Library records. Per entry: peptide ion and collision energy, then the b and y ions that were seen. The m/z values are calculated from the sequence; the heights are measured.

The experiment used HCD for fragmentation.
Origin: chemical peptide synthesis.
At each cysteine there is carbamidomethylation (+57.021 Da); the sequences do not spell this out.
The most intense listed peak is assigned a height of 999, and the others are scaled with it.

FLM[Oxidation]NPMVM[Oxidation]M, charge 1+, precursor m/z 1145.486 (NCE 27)
261.1598 (50) [b2],
297.0937 (140) [y2],
396.1621 (230) [y3],
408.1952 (100) [b3],
522.2381 (160) [b4],
619.2908 (90) [b5],
624.2554 (999) [y5],
738.2983 (150) [y6],
750.3314 (270) [b6],
849.3997 (480) [b7],
885.3337 (90) [y7],
996.4351 (200) [b8]

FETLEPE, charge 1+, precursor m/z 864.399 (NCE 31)
148.0604 (220) [y1],
245.1132 (999) [y2],
277.1183 (480) [b2],
374.1558 (40) [y3],
378.1660 (480) [b3],
491.2500 (140) [b4],
620.2926 (70) [b5]

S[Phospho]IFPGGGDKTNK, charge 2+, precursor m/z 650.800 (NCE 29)
147.1128 (20) [y1],
261.1557 (20) [y2],
281.0897 (210) [b2],
362.2034 (20) [y3],
428.1581 (120) [b3],
437.2249 (599) [y9 2+],
490.2984 (40) [y4],
510.7591 (340) [y10 2+],
567.3011 (10) [y11 2+],
662.3468 (10) [y6],
719.3682 (40) [y7],
776.3897 (100) [y8],
873.4424 (999) [y9],
1020.5109 (60) [y10]

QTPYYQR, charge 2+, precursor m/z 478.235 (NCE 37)
175.1190 (200) [y1],
230.1135 (60) [b2],
303.1775 (100) [y2],
363.6821 (150) [y5 2+],
466.2408 (380) [y3],
629.3042 (480) [y4],
726.3569 (999) [y5],
827.4046 (20) [y6]

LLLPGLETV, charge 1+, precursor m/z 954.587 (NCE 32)
219.1339 (40) [y2],
227.1754 (140) [b2],
340.2595 (30) [b3],
348.1765 (20) [y3],
461.2606 (10) [y4],
494.3337 (100) [b5],
607.4178 (30) [b6],
615.3348 (999) [y6],
728.4189 (150) [y7],
736.4603 (30) [b7],
837.5081 (10) [b8]

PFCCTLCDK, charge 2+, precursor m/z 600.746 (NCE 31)
147.1128 (170) [y1],
245.1284 (310) [b2],
262.1397 (140) [y2],
405.1591 (200) [b3],
422.1704 (320) [y3],
478.6854 (100) [y7 2+],
552.2195 (120) [y8 2+],
565.1898 (20) [b4],
636.3021 (150) [y5],
666.2374 (60) [b5],
779.3215 (70) [b6],
796.3328 (370) [y6],
939.3522 (80) [b7],
956.3635 (999) [y7],
1054.3790 (40) [b8],
1103.4319 (699) [y8]